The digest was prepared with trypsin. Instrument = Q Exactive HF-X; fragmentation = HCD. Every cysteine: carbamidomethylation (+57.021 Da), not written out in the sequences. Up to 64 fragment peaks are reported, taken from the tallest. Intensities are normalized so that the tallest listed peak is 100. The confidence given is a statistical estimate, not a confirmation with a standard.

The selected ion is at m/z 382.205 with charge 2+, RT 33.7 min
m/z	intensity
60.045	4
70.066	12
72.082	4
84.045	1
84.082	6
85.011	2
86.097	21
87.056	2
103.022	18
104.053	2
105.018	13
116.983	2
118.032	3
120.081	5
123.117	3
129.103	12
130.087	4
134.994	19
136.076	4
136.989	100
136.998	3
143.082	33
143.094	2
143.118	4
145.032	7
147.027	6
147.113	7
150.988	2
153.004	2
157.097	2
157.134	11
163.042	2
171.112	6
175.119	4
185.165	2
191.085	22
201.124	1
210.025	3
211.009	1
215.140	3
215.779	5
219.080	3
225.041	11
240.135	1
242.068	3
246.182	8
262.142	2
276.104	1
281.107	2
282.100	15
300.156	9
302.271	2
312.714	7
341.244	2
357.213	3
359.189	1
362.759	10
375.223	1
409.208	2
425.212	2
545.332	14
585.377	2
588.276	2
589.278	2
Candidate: SMGIEVK (95%)
Formula: C32H58N8O11S
Monoisotopic mass: 762.3946 Da
Matched intensity: 24%
Cleavages seen: 5 of 6
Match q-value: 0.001
Precursor neutral mass: 762.395 Da
Fragment assignments: 60.05 a1 | 72.08 V immonium | 84.05 E-H2O immonium | 84.08 K-NH3 immonium | 86.10 L/I immonium | 104.05 M immonium | 129.10 y1-H2O | 130.09 y1-NH3 | 147.11 y1 | 191.09 a2 | 219.08 b2 | 246.18 y2 | 276.10 b3 | 357.21 y3-H2O | 375.22 y3 | 545.33 y5